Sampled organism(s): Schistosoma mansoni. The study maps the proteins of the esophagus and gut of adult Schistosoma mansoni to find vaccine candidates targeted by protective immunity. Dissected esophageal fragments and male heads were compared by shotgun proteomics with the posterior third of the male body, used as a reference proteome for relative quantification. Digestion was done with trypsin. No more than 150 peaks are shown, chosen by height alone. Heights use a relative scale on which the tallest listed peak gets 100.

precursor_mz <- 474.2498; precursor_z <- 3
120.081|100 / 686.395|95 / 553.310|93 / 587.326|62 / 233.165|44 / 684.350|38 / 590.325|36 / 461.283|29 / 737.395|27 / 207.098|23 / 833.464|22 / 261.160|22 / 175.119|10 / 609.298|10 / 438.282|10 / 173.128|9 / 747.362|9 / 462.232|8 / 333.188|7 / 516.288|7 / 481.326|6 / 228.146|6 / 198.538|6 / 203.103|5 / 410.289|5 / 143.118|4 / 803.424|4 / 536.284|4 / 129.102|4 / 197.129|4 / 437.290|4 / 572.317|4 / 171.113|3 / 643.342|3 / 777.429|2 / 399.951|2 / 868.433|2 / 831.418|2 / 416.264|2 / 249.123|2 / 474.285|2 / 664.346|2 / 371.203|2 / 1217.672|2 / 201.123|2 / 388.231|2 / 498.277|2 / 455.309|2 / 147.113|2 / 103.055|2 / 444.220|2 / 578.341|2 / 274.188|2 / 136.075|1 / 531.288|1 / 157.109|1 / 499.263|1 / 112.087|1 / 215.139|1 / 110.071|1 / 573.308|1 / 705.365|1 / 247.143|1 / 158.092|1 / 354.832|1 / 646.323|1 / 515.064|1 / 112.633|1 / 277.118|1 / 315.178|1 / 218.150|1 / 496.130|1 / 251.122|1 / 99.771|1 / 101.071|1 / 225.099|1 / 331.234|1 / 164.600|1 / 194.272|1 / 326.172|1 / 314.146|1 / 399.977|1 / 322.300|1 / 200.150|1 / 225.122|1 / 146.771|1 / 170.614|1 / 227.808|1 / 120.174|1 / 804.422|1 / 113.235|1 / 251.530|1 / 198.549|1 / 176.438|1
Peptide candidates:
1. RAPIDMFEGTRK: 99%
PTMs: none
Formula: C61H101N19O18S
Intensity explained: 47%
Bonds covered: 7 of 11
Residues the ladder does not order: R1-A2, P3-I4, G9-R11
Fragment ions:
112.087,R-NH3 immonium
120.081,F immonium
129.102,y1-H2O
147.113,y1
200.150,a2
228.146,b2
249.123,internal FE-CO
277.118,internal FE
315.178,internal GTR
326.172,internal PID
410.289,a4
438.282,b4
444.220,internal EGTR
461.283,y4
536.284,b5-NH3
553.310,b5
572.317,y5-H2O
590.325,y5
684.350,b6
737.395,y6
803.424,a7
804.422,a7 M+1
831.418,b7
868.433,y7
Likely interfering peptide: LFVAQNVR, charge 2, m/z 473.78; its peaks: y1 175.119, b2 261.160, y2 274.188, y3 388.231, y4 516.288, y5 587.326, y6 686.395, y7 833.464